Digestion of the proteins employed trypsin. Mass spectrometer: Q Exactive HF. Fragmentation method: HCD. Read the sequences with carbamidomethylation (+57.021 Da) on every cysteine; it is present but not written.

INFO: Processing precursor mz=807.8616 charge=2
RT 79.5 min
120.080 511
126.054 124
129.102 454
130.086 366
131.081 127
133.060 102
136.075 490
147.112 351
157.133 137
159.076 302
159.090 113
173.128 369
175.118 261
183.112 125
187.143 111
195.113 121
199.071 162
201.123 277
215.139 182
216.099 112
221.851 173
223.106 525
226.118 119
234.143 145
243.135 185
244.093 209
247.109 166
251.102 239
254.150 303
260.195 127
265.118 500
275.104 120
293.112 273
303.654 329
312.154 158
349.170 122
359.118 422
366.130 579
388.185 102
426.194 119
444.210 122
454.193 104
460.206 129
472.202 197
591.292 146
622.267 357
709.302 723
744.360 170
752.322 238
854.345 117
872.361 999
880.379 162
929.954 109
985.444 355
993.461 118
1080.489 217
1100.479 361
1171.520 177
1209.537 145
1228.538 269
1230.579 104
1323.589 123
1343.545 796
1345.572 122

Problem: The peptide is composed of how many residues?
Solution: Number of residues: 13.

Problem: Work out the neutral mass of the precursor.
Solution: 1613.709 Da. Working: subtract the proton mass 1.00728 from the m/z, then multiply by 2.

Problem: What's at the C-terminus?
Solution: Lysine (K)

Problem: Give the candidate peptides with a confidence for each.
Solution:
1. EYLESLQ(+0.98)CLESDK: 98%

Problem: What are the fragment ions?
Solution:
a2 265.118
imm(Y) 136.075
y1-H2O 129.102
y1-NH3 130.086
b5 622.267
y1 147.112
b2 293.112
y9 1080.489
y7 880.379
y5 591.292
y10 1209.537
y4-H2O 460.206
y3 349.170
b2-H2O 275.104
y8 993.461
b3-H2O 388.185

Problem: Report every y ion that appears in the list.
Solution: y1, y3, y5, y7, y8, y9 and y10.

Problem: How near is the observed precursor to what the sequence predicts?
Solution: That is an error of -2.7 ppm, since the calculated m/z is 807.8638.